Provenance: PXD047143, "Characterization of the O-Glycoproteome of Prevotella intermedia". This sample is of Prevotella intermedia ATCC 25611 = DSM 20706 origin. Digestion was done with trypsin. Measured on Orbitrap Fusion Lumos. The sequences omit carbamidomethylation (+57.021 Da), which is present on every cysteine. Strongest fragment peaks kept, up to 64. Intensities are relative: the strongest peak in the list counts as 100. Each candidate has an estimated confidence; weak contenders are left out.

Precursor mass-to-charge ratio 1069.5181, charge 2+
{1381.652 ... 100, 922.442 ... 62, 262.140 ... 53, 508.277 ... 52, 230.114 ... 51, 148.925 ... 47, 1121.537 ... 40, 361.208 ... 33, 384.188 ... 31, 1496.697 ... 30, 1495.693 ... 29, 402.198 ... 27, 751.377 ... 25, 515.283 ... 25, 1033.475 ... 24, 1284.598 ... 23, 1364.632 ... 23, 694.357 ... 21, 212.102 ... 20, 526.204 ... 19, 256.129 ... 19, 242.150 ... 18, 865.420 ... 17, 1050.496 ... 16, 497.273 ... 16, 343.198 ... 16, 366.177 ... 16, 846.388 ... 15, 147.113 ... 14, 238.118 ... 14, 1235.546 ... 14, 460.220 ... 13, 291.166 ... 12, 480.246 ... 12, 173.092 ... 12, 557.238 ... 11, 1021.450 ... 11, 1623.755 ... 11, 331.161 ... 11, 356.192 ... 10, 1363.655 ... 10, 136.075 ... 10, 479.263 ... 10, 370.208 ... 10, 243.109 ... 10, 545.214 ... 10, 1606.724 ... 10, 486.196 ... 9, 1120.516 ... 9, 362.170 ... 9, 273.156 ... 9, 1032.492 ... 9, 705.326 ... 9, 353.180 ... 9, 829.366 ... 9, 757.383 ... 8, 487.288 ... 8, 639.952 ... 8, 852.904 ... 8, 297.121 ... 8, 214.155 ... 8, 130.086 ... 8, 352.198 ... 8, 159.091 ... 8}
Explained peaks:
  147.113 y1
  262.140 y2
  361.208 y3
  508.277 y4
  694.357 y5
  751.377 y6
  865.420 y7
  922.442 y8
  1050.496 y9
  1121.537 y10
  1284.598 y11
  1381.652 y12
  1495.693 y13
  1623.755 y14
  173.092 b2
  402.198 b4
  515.283 b5
  757.383 b7
  130.086 y1-17
  343.198 y3-18
  1032.492 y9-18
  1033.475 y9-17
  1364.632 y12-17
  1606.724 y14-17
  256.129 b3-18
  384.188 b4-18
  497.273 b5-18
  487.288 a5
  212.102 int(NP)
  214.155 int(QL-28)
  230.114 int(TQ)
  242.150 int(QL)
  243.109 int(QN)
  331.161 int(TTQ)
  356.192 int(LQN)
  362.170 int(FVD)
  370.208 int(QLQ)
  460.220 int(PYAQ)
  136.075 Y immonium
  159.091 W immonium
  1496.697 y13+i
Possible sequences:
* ATTQLQNPYAQGNGWFVDK (prob. 99%)
PTMs: none
Chemical formula: C96H140N26O30
Intensity explained: 77%
Cleavages seen: 16 of 18
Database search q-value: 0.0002
Observed mass: 2137.022 Da
Order taken from the database: A1-T2, T3-Q4